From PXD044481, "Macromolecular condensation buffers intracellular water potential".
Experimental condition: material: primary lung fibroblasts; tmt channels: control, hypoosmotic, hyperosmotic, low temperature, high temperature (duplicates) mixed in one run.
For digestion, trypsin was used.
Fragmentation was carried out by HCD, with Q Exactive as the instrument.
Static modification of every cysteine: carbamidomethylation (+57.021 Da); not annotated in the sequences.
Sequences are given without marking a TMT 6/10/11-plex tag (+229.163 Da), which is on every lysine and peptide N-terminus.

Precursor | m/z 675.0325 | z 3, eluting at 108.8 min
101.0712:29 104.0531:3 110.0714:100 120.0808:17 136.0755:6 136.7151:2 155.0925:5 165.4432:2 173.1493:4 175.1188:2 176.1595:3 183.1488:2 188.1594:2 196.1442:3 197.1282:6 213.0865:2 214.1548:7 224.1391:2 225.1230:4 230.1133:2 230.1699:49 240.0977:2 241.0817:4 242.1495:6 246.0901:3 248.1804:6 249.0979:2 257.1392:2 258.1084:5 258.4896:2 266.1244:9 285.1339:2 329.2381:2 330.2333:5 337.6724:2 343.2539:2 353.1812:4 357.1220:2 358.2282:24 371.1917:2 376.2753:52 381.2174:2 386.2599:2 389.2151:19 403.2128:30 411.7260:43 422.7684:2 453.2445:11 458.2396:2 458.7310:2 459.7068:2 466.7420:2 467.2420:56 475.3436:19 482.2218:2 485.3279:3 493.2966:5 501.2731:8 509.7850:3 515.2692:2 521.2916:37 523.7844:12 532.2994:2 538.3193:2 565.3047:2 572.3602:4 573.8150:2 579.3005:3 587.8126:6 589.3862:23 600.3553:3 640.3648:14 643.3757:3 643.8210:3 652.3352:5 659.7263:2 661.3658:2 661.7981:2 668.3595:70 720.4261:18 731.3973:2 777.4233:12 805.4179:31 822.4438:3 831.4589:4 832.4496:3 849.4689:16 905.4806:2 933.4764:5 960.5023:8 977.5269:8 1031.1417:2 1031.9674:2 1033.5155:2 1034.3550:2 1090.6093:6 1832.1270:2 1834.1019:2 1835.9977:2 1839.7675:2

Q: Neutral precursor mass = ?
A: It is 2022.076 Da, since (m/z − 1.00728) × 3 gives that value.

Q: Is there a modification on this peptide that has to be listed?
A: No, none to report.

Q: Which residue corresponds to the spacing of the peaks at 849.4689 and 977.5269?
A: Observed 128.0580, residue mass 128.0586, matched to glutamine (Q).

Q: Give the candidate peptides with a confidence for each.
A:
#1 QYFHQLQEMNVK	99%

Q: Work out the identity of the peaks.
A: 101.0712 (imm(Q)), 104.0531 (imm(M)), 110.0714 (imm(H)), 120.0808 (imm(F)), 136.0755 (imm(Y)), 214.1548 (QL-CO internal), 230.1133 (QE-CO internal), 230.1699 (tag ion), 240.0977 (QE-H2O internal), 242.1495 (QL internal), 246.0901 (MN internal), 257.1392 (FH-CO internal), 258.1084 (QE internal), 266.1244 (HQ internal), 285.1339 (FH internal), 330.2333 (a(1)), 353.1812 (LQE-H2O internal), 358.2282 (b(1)), 371.1917 (LQE internal), 376.2753 (y(1)), 403.2128 (b(4) 2+), 458.2396 (b(5)-H2O 2+), 458.7310 (b(5)-NH3 2+), 467.2420 (b(5) 2+), 475.3436 (y(2)), 493.2966 (a(2)), 515.2692 (b(6)-NH3 2+), 521.2916 (b(2)), 523.7844 (b(6) 2+), 572.3602 (y(3)-NH3), 579.3005 (b(7)-NH3 2+), 587.8126 (b(7) 2+), 589.3862 (y(3)), 640.3648 (a(3)), 643.8210 (b(8)-NH3 2+), 652.3352 (b(8) 2+), 668.3595 (b(3)), 720.4261 (y(4)), 777.4233 (a(4)), 805.4179 (b(4)), 831.4589 (y(5)-H2O), 832.4496 (y(5)-NH3), 849.4689 (y(5)), 905.4806 (a(5)), 933.4764 (b(5)), 960.5023 (y(6)-NH3), 977.5269 (y(6)), 1090.6093 (y(7))

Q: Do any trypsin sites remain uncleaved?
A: None present.

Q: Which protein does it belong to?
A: Leucine-rich PPR motif-containing protein, mitochondrial (Lrpprc, Q6PB66), residues 605 to 616.

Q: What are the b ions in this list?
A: b1, b2, b3, b4, b5, b6, b7 and b8.

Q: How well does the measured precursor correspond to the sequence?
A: The error is -0.3 ppm, given a calculated m/z of 675.0327.